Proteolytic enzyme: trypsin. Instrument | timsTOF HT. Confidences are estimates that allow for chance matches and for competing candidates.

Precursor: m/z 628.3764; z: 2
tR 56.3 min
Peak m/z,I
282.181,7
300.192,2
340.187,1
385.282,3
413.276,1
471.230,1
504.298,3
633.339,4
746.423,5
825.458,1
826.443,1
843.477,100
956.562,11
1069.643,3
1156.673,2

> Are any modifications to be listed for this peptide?
None to report.

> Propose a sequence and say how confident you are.
1) VSIIPLEMVVR - confident, 99%

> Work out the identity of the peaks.
282.18 [b3-H2O] | 300.19 [b3] | 340.19 [PLE internal] | 385.28 [a4] | 413.28 [b4] | 471.23 [PLEM internal] | 504.30 [y4] | 633.34 [y5] | 746.42 [y6] | 825.46 [y7-H2O] | 826.44 [y7-NH3] | 843.48 [y7] | 956.56 [y8] | 1069.64 [y9] | 1156.67 [y10]

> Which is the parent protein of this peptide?
Phosphoribosylaminoimidazole-succinocarboxamide synthase (purC, A0A3M7TIC6), residues 84 to 94.

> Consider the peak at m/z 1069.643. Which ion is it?
The identity of the m/z 1069.643 peak is y9: the last 9 residues (IIPLEMVVR), charge 1+.